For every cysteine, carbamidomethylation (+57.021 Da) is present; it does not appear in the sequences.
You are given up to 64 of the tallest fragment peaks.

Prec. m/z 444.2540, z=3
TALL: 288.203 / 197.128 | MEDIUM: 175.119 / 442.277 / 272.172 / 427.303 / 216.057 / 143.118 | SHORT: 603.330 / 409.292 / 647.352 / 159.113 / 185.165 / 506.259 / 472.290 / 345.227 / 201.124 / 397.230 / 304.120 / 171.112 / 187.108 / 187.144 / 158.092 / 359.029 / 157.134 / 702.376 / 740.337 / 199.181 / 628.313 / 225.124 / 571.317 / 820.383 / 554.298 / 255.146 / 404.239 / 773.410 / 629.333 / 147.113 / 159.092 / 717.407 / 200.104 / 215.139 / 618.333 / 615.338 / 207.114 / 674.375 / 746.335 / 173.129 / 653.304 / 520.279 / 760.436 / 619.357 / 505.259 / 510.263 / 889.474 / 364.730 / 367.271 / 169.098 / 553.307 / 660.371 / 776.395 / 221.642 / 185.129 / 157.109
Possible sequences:
1. LFRETIEPAVR - 99%
Modifications: none; Backbone bonds with an ion: 5 of 10; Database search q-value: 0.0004; Protein's organism: Bos taurus; Residues whose order the peaks leave open: L1-T5, A9-V10
Ions assigned: 175.119 -> y1, 442.277 -> y4, 647.352 -> b5, 345.227 -> y3, 158.092 -> y1-17, 571.317 -> y5, 554.298 -> y5-17, 520.279 -> b9-18^2, 760.436 -> b6, 619.357 -> a5, 889.474 -> b7, 553.307 -> y5-18, 221.642 -> y4^2, 157.109 -> y1-18

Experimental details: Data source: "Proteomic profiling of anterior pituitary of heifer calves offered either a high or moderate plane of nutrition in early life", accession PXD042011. Source organism: Bos taurus. Sample details: material: anterior pituitary; time: 21 weeks of age. Cleavage enzyme: trypsin. Note that the data were acquired on Q Exactive HF with HCD fragmentation.